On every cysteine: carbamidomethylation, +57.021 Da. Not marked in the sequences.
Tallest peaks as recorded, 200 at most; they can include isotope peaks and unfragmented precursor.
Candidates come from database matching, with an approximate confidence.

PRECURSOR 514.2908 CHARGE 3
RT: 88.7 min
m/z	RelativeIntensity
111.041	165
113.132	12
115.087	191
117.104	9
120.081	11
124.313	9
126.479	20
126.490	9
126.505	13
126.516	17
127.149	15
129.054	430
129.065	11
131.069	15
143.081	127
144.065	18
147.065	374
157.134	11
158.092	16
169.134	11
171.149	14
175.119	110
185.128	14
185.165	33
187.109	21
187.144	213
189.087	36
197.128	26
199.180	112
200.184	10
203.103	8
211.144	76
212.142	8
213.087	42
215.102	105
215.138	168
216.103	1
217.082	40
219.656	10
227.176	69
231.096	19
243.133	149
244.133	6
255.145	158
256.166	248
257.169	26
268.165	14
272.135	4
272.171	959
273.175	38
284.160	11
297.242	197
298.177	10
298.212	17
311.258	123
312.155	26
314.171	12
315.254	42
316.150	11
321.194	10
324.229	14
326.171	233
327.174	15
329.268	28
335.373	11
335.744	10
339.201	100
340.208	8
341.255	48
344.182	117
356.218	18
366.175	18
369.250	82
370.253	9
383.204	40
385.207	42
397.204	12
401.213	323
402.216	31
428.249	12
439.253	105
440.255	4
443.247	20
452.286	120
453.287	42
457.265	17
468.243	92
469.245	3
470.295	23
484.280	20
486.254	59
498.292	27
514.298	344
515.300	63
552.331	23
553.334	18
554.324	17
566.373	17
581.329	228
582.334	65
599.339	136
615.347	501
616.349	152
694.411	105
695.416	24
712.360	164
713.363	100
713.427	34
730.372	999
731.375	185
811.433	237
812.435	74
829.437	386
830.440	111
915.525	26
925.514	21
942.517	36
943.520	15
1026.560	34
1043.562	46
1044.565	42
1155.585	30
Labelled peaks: y1 (175.12) | y2 (272.17) | y3 (401.21) | y5 (615.35) | y6 (730.37) | y7 (829.44) | y8 (942.52) | y9 (1043.56) | b2 (143.08) | b3 (256.17) | b4 (369.25) | b5 (498.29) | b6 (599.34) | y1-NH3 (158.09) | y2-NH3 (255.15) | y3-H2O (383.20) | y6-H2O (712.36) | y7-H2O (811.43) | y10-NH3 (1155.59) | b6-H2O (581.33) | b7-H2O (694.41) | a2 (115.09) | a4 (341.26) | a5 (470.30) | int(AI-CO) (157.13) | int(AI) (185.13) | int(VD-CO) (187.11) | int(TI-CO) (187.14) | int(DT-CO) (189.09) | int(TI-H2O) (197.13) | int(IL-CO) (199.18) | int(ET-CO) (203.10) | int(ET-H2O) (213.09) | int(VD) (215.10) | int(TI) (215.14) | int(DT) (217.08) | int(IL) (227.18) | int(ET) (231.10) | int(LE) (243.13) | int(AIL) (298.21) | int(VDT) (316.15) | int(LET-H2O) (326.17) | int(LET) (344.18) | int(ILE) (356.22) | int(ETIV) (443.25) | int(ILET) (457.27) | int(IL-CO) iso1 (200.18) | int(VD) iso1 (216.10) | int(LE) iso1 (244.13) | b3 iso1 (257.17) | y2 iso1 (273.18) | int(LET-H2O) iso1 (327.17) | b4 iso1 (370.25) | y3 iso1 (402.22) | b6-H2O iso1 (582.33) | y5 iso1 (616.35) | b7-H2O iso1 (695.42) | y6-H2O iso1 (713.36) | y6 iso1 (731.38) | y7-H2O iso1 (812.44) | y7 iso1 (830.44) | y8 iso1 (943.52) | y9 iso1 (1044.57)
Proposed peptides:
* AAILETIVDTIEPR [99%]
Mods: none
Chemical formula: C68H117N17O23
Calculated mass: 1539.8508 Da
Mass error: -0.2 ppm
Matched intensity: 71%
Backbone bonds with an ion: 11 of 13
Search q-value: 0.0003
Source protein: TauD/TfdA-like domain-containing protein (SMACR_12729, A0A8S8ZL79)
Location: 4-17
Species: Sordaria macrospora
Neutral mass: 1539.851 Da
Cleavage: one end was not made by the enzyme
Order not fixed by the main ion series: T10-I11

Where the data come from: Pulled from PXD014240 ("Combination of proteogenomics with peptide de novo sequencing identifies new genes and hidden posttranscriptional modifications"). Sample from Sordaria macrospora. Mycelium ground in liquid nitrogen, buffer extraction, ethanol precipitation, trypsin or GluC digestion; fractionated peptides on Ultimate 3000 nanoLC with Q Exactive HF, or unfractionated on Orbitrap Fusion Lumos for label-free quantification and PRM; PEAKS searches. Proteins were subjected to digestion with trypsin.